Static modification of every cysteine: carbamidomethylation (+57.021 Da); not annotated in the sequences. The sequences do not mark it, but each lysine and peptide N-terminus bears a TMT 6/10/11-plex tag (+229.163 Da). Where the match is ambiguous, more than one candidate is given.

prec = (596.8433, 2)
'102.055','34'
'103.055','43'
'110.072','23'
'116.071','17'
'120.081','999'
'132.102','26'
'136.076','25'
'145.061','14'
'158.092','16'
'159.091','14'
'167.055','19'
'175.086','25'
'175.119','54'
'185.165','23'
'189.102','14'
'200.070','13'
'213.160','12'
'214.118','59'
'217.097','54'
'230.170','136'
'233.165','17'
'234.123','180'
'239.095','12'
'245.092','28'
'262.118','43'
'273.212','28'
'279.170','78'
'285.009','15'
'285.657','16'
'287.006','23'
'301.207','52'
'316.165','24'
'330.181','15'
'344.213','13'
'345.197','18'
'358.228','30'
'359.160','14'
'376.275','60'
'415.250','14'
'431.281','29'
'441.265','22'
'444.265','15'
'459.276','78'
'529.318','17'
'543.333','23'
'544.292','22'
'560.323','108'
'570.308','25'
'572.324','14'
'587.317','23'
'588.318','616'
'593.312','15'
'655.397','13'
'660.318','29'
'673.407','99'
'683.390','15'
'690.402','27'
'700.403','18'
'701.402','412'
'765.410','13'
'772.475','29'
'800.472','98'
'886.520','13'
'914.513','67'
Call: AGTELVNFL
Certainty: secure, 99%
Lower-ranked matches: none
Molecular formula: C52[13C]4H90N11[15N]O16
Calculated mass: 1191.6702 Da
Bonds covered: 8 of 8
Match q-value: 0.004
From protein: Apolipoprotein A-II (APOA2, P02652)
Residues: 79-87
Species: Homo sapiens
Peak identities: 132.102 is y1 | 279.170 is y2 | 301.207 is b1 | 358.228 is b2 | 459.276 is b3 | 588.318 is b4 | 701.402 is b5 | 800.472 is b6 | 914.513 is b7 | 441.265 is b3-H2O | 570.308 is b4-H2O | 683.390 is b5-H2O | 273.212 is a1 | 431.281 is a3 | 560.323 is a4 | 673.407 is a5 | 772.475 is a6 | 886.520 is a7 | 185.165 is int. LV-CO | 213.160 is int. LV | 214.118 is int. VN | 234.123 is int. NF-CO | 262.118 is int. NF | 102.055 is E immonium | 120.081 is F immonium | 230.170 is intact tag

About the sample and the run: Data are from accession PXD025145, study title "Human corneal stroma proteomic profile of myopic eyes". The biological material was derived from Homo sapiens. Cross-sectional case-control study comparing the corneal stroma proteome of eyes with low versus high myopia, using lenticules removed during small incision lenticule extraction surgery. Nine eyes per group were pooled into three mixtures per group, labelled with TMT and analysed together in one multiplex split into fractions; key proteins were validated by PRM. Sample conditions: run type: fraction series; material: corneal stroma tissue (surgical lenticule); clinical group: myopia; tmt channels: low myopia (3 pools) and high myopia (3 pools); fraction: fraction 8. The protease here was trypsin. The instrument in this experiment was Q Exactive; ions were fragmented by HCD.